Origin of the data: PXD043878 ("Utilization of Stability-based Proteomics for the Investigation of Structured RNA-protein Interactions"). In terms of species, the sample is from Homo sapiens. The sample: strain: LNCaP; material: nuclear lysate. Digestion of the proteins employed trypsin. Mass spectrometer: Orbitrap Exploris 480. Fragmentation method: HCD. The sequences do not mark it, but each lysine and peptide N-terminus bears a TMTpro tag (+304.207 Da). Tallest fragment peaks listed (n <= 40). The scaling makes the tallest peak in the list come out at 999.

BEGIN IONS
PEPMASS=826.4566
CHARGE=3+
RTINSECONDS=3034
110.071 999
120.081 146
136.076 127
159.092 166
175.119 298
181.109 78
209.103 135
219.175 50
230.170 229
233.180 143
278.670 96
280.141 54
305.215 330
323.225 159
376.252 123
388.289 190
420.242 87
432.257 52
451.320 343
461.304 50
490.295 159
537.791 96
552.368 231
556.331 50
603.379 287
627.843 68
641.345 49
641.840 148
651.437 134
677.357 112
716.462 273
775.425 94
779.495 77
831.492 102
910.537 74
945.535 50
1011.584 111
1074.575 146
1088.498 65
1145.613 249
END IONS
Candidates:
1) ANLLN[Deamidated]NEAHAITMQVTK: highly likely, 95%
Mods: deamidation on N5
Chemical formula: C95[13C]14H183N25[15N]4O33S
Calculated mass: 2476.3605 Da
Bond coverage: 16 of 16
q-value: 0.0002
Source protein: ATP-dependent DNA helicase Q1 (RECQL, P46063)
Protein positions: 576-592
Species: Homo sapiens
What each peak is: 110.071 imm H | 181.109 int(AH-CO) | 209.103 int(AH) | 280.141 int(AHA) | 305.215 intact tag | 376.252 b1 | 451.320 y1 | 490.295 b2 | 552.368 y2 | 603.379 b3 | 641.840 b9++ | 651.437 y3 | 677.357 b10++ | 716.462 b4 | 775.425 b12-H2O++ | 779.495 y4 | 831.492 b5 | 910.537 y5 | 945.535 b6 | 1011.584 y6 | 1074.575 b7 | 1145.613 b8